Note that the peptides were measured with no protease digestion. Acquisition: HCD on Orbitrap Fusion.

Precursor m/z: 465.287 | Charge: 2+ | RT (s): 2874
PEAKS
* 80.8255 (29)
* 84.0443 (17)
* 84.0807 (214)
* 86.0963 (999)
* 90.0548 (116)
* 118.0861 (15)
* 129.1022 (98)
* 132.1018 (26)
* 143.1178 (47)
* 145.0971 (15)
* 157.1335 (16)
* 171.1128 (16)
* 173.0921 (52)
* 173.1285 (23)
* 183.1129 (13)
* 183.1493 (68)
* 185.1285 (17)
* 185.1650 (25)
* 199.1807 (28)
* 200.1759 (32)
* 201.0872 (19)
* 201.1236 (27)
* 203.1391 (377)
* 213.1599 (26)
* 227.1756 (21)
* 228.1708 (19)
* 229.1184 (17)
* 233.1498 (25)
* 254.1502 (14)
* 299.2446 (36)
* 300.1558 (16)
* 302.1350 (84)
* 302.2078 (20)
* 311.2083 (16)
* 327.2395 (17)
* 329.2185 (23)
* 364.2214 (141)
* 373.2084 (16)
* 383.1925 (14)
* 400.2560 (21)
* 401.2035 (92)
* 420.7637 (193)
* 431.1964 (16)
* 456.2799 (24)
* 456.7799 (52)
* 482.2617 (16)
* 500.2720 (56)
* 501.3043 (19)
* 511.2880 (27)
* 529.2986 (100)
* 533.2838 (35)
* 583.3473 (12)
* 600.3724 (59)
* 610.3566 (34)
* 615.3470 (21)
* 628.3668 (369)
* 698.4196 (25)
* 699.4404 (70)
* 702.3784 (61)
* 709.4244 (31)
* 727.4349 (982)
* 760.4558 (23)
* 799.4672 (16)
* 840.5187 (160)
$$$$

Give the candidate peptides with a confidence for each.
KVTAEVVLA
Estimated confidence: firm

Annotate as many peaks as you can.
84.04	immonium E-H2O
84.08	immonium K-NH3
86.10	immonium L/I
90.05	y1
145.10	int TA-CO
173.09	int TA
173.13	int VT-CO
183.11	int VT-H2O
185.13	y2-H2O
185.17	int VL-CO
200.18	a2
201.09	int AE
201.12	int VT
203.14	y2
213.16	int VL
228.17	b2
229.12	int EV
300.16	int AEV
302.14	int TAE
302.21	y3
311.21	b3-H2O
329.22	b3
364.22	b7++
400.26	b4
401.20	int VTAE
420.76	b8++
456.28	p-H2O++
501.30	a5
511.29	b5-H2O
529.30	b5
583.35	y6-H2O
600.37	a6
610.36	b6-H2O
628.37	b6
699.44	a7
709.42	b7-H2O
727.43	b7
840.52	b8